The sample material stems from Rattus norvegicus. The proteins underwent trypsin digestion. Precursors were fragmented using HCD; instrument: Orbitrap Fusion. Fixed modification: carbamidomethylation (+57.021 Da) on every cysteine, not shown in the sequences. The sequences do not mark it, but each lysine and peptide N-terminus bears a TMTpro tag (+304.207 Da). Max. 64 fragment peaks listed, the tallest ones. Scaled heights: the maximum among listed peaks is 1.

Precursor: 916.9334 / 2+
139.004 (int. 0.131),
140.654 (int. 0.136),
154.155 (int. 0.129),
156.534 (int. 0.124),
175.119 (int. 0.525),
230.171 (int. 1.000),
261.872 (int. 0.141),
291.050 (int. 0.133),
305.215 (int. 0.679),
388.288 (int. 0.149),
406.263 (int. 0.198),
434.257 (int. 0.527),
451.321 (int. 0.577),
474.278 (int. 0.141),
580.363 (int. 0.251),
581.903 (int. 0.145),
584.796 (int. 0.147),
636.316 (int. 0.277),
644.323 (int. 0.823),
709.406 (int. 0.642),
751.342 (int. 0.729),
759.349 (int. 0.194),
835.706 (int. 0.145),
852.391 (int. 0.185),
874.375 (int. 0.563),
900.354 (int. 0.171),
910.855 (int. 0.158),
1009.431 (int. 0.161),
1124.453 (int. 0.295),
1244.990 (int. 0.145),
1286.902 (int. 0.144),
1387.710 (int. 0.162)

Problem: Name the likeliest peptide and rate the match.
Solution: ESDDEEDEEK
Conf.: 0.99

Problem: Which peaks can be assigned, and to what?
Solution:
305.215	whole tag
406.263	a1
434.257	b1
451.321	y1
580.363	y2
636.316	b3
709.406	y3
751.342	b4
1009.431	b6
1124.453	b7

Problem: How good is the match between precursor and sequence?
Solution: Taking 916.9301 as the calculated m/z, the error equals +3.6 ppm.